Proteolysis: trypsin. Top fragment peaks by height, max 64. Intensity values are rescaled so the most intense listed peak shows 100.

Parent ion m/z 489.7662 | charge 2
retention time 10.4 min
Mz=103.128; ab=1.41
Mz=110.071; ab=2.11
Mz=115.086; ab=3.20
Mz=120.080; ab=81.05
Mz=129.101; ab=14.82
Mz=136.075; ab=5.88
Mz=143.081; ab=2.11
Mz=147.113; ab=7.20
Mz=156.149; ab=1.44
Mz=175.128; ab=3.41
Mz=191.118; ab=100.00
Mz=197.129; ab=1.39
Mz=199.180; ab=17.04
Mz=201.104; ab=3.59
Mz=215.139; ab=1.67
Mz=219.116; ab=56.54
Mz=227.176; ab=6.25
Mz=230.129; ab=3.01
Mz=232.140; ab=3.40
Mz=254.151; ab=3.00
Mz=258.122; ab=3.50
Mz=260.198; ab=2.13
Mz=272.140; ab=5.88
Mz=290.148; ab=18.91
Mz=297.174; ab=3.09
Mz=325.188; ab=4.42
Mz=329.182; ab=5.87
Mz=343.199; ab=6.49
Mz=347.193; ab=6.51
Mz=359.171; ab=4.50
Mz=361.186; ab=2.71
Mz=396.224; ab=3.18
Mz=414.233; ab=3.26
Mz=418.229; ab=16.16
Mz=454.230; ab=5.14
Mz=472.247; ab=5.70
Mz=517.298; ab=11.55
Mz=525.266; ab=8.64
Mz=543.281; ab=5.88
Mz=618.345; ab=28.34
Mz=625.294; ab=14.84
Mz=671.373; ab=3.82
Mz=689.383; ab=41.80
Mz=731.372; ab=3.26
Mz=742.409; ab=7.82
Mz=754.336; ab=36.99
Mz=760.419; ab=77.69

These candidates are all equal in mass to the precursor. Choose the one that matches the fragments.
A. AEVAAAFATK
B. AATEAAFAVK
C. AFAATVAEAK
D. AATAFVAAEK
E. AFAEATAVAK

The answer is C. How many b and y ions match? 2 for A, 2 for B, 10 for C, 5 for D and 5 for E.

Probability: 99%
Fragment assignments:
AA-CO internal: 115.09
Imm-F: 120.08
y1-H2O: 129.10
AA internal: 143.08
y1: 147.11
a2: 191.12
b2-H2O: 201.10
b2: 219.12
b3-H2O: 272.14
b3: 290.15
y3-H2O: 329.18
AATV internal: 343.20
y3: 347.19
b4: 361.19
y4: 418.23
y5: 517.30
y6: 618.35
y7-H2O: 671.37
y7: 689.38
y8-H2O: 742.41
y8: 760.42